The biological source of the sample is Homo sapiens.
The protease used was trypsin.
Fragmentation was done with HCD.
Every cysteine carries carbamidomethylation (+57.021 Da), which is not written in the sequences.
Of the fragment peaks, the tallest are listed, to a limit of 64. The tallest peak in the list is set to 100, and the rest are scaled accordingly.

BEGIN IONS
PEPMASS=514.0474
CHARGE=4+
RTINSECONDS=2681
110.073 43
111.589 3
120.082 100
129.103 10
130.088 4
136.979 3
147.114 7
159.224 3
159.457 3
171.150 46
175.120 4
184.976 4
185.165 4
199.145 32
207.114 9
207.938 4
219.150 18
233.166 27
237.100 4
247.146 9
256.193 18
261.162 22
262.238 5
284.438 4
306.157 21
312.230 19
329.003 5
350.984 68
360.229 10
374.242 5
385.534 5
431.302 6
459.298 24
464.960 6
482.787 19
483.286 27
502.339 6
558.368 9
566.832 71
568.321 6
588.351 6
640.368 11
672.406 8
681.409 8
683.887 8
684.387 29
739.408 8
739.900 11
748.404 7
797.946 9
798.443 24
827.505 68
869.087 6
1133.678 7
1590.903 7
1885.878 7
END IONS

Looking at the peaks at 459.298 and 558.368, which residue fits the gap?
The residue matching the gap of 99.070 is valine (V), residue mass 99.068.

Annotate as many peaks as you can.
147.11 y1 +K | 374.24 y3 +NL | 502.34 y4 +K | 827.51 y7 +PEV | 482.79 y8++ +H | 566.83 y10++ +PA | 640.37 y11++ +F | 683.89 y12++ +S | 748.40 y13++ +E | 797.95 y14++ +V | 199.15 b2 +VV | 312.23 b3 +I | 459.30 b4 +F | 558.37 b5 +V | 129.10 y1-H2O | 130.09 y1-NH3 | 171.15 a2 | 431.30 a4 | 219.15 int. FV-CO | 233.17 int. IF-CO | 247.15 int. FV | 261.16 int. IF | 306.16 int. PAH | 360.23 int. VIF | 110.07 imm. H | 120.08 imm. F

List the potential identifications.
VVIFVESFPAHPEVKNLK
Match confidence: 0.99
Other candidates: none in contention

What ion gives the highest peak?
That's imm. F at m/z 120.082, in other words the immonium ion of phenylalanine.

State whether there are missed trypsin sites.
Missed sites: 1, after K15.

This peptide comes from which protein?
Tigger transposable element-derived protein 4 (TIGD4, Q8IY51), residues 283 to 300.